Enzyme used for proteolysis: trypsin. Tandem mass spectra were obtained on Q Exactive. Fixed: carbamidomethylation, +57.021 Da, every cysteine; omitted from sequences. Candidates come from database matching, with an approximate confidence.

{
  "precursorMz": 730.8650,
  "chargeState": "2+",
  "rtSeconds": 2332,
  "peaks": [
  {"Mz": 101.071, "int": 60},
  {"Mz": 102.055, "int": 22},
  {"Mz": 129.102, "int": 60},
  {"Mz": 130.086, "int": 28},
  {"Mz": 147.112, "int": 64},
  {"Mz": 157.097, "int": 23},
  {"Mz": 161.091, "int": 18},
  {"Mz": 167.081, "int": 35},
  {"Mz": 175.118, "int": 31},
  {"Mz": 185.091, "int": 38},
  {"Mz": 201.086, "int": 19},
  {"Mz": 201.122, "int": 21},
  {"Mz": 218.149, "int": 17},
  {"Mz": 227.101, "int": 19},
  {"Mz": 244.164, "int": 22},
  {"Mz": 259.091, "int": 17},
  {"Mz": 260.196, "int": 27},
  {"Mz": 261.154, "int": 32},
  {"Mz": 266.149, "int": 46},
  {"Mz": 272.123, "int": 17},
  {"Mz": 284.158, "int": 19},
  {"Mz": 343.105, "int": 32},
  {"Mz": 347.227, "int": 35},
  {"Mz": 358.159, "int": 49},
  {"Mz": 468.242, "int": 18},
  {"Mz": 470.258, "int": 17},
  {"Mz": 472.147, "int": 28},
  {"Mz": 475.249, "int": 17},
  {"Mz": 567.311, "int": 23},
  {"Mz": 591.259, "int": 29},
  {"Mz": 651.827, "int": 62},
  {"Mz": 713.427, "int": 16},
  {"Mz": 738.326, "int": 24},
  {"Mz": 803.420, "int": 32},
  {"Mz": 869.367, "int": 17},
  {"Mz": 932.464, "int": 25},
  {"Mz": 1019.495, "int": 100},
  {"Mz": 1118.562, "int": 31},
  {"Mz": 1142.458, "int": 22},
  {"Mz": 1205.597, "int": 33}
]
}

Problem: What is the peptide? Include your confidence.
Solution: ASPSVSESLQQEAK
Conf.: 99%

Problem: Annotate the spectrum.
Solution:
* 101.071 = immonium Q
* 102.055 = immonium E
* 129.102 = y1-H2O
* 130.086 = y1-NH3
* 147.112 = y1
* 201.122 = y2-NH3
* 218.149 = y2
* 266.149 = internal-PSV-H2O
* 272.123 = internal-SPS
* 284.158 = internal-PSV
* 475.249 = y4
* 651.827 = y12++
* 803.420 = y7
* 932.464 = y8
* 1019.495 = y9
* 1118.562 = y10
* 1205.597 = y11

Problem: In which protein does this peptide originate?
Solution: Gem nuclear organelle associated protein 5 (GEMIN5, A0A671U1A8), residues 1426 to 1439.

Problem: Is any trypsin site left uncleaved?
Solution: No missed cleavages.

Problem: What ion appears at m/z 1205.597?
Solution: At m/z 1205.597: y11, corresponding to the last 11 residues (SVSESLQQEAK), charge 1+.

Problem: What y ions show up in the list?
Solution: y1, y2, y4, y7, y8, y9, y10, y11 and y12.